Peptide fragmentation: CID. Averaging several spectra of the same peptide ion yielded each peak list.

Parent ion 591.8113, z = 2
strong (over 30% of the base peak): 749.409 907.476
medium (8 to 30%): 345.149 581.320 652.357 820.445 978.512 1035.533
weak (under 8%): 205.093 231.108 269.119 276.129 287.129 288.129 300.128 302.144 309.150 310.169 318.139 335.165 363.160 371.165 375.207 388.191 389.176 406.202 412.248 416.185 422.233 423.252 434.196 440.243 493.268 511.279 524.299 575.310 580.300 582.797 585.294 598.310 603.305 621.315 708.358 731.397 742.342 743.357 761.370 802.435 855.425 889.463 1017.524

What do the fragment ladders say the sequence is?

For precursor m/z 591.8113 and charge 2+: neutral mass 1181.608 Da.

Stepping through the y ions from the C-terminus, beginning from water plus a proton (19.018):
y2 310.169: +291.151 = possibly K + Y (order not shown)
y3 423.252: +113.083 = L/I
y4 524.299: +101.047 = T
y5 581.320: +57.021 = G
y6 652.357: +71.037 = A
y7 749.409: +97.052 = P
y8 820.445: +71.036 = A
y9 907.476: +87.031 = S
y10 978.512: +71.036 = A
y11 1035.533: +57.021 = G
End of the y ladder to MH+: 147.08 = F

The b series is read from the N-terminus and starts from a proton (1.007):
b2 205.093: +204.086 = possibly F + G (order not shown)
b3 276.129: +71.036 = A
b4 363.160: +87.031 = S
b5 434.196: +71.036 = A

Result: FGASAPAGTL(291.151 Da), incomplete where a mass is shown. I and L are not distinguished.

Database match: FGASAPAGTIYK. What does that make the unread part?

The gap of 291.151 is YK, calculated 291.158.
Whole peptide: calculated 1181.608 Da, measured 1181.608.

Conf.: confident, 99%
Peak labels: b2 at 205.093 | b3 at 276.129 | int(GASA) at 287.129 | y2 at 310.169 | a4 at 335.165 | b4-H2O at 345.149 | b4 at 363.160 | y7^2 at 375.207 | a5 at 406.202 | b5-H2O at 416.185 | y3 at 423.252 | b5 at 434.196 | int(PAGTI) at 440.243 | y4 at 524.299 | y5 at 581.320 | prec-H2O^2 at 582.797 | int(PAGTIY) at 603.305 | y6 at 652.357 | y7-H2O at 731.397 | b9-H2O at 742.342 | b9-H2O M+1 at 743.357 | y7 at 749.409 | y8-H2O at 802.435 | y8 at 820.445 | b10-H2O at 855.425 | y9-H2O at 889.463 | y9 at 907.476 | y10 at 978.512 | y11-H2O at 1017.524 | y11 at 1035.533